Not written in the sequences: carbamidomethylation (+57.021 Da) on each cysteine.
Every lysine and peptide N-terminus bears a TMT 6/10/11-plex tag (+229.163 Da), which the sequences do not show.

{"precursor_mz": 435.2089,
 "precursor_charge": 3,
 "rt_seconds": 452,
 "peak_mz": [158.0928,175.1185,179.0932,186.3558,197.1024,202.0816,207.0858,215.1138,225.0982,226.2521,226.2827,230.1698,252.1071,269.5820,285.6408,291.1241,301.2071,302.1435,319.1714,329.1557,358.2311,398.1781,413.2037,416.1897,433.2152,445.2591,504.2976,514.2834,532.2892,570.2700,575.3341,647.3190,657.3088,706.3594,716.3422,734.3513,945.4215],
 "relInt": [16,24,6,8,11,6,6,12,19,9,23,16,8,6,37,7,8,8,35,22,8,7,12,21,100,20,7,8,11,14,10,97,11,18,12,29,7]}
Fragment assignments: 158.0928 = y1-NH3; 175.1185 = y1; 197.1024 = internal SH-CO; 202.0816 = internal NS; 207.0858 = internal SH-H2O; 215.1138 = y2-NH3; 225.0982 = internal SH; 230.1698 = tag ion; 252.1071 = internal HN; 285.6408 = y5(2+); 301.2071 = b1; 302.1435 = y3-NH3; 319.1714 = y3; 329.1557 = y6(2+); 358.2311 = b2; 416.1897 = y4-NH3; 433.2152 = y4; 445.2591 = b3; 504.2976 = a4; 514.2834 = b4-H2O; 532.2892 = b4; 570.2700 = y5; 647.3190 = b5; 657.3088 = y6; 706.3594 = a6; 716.3422 = b6-H2O; 734.3513 = b6
Best candidate: AGSSDSHNSGR, secure
Mods: only the fixed ones; Calculated mass: 1302.6115 Da; Precursor error: -5.1 ppm; Intensity explained: 86%; Organism: Homo sapiens; Precursor neutral mass: 1302.605 Da; Order taken from the database: S9-G10

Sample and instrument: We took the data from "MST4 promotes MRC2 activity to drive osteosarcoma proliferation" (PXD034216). The biological material was derived from Homo sapiens. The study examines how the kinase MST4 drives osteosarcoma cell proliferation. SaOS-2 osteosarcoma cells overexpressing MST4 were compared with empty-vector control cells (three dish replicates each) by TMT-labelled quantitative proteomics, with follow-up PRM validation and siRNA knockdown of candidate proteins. Sample conditions: strain: SaOS-2; material: osteosarcoma cells; tmt mix: MST4 overexpression and empty vector control, three replicates each. Proteolytic enzyme: trypsin. MS2 spectra: HCD, acquired on Orbitrap Fusion.